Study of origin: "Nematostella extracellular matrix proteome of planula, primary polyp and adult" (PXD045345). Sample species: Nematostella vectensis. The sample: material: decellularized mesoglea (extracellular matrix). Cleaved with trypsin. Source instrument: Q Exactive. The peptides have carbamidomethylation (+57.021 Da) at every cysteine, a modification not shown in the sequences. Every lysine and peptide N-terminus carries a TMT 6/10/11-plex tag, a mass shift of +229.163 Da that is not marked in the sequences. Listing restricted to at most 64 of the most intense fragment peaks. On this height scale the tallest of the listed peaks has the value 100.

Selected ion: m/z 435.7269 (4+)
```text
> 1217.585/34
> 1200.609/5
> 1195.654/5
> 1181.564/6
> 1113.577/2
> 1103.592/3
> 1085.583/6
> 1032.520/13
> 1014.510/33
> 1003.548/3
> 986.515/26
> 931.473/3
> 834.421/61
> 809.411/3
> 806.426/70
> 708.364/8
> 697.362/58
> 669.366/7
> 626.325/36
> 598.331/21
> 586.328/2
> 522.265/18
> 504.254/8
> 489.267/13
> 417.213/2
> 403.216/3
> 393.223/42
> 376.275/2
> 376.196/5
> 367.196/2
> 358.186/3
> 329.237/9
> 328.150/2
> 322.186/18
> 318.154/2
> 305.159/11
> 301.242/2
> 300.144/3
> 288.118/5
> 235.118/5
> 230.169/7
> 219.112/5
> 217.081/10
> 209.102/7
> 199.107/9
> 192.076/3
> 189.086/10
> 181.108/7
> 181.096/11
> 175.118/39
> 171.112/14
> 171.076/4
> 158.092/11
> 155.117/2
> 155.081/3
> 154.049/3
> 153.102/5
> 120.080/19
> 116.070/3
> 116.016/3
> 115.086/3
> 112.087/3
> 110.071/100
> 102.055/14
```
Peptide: VCHAHPTVSEAFR (0.99)
Modifications: only the fixed ones
Cleavages seen: 11 of 12
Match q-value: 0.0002
Protein's organism: Nematostella vectensis
Observed mass: 1738.878 Da
Interpreted peaks: 110.071: imm(H), 806.426: a(5), 834.421: b(5), 697.362: b(4), 393.223: y(3), 175.118: y(1), 626.325: b(3), 1014.510: b(7)-H2O, 598.331: a(3), 120.080: imm(F), 522.265: y(4), 322.186: y(2), 102.055: imm(E), 171.112: int(PT-CO), 1032.520: b(7), 489.267: b(2), 305.159: y(2)-NH3, 181.096: int(PT-H2O), 158.092: y(1)-NH3, 189.086: int(SE-CO), 217.081: int(SE), 329.237: b(1), 199.107: int(PT), 504.254: y(4)-H2O, 708.364: y(6), 669.366: a(4), 181.108: int(HA-CO), 209.102: int(HA), 230.169: whole tag, 288.118: int(SEA), 235.118: int(HP), 376.196: y(3)-NH3, 219.112: int(AF), 1200.609: b(9)-H2O, 931.473: b(6), 809.411: y(7), 112.087: imm(R-NH3), 301.242: a(1), 1113.577: b(8)-H2O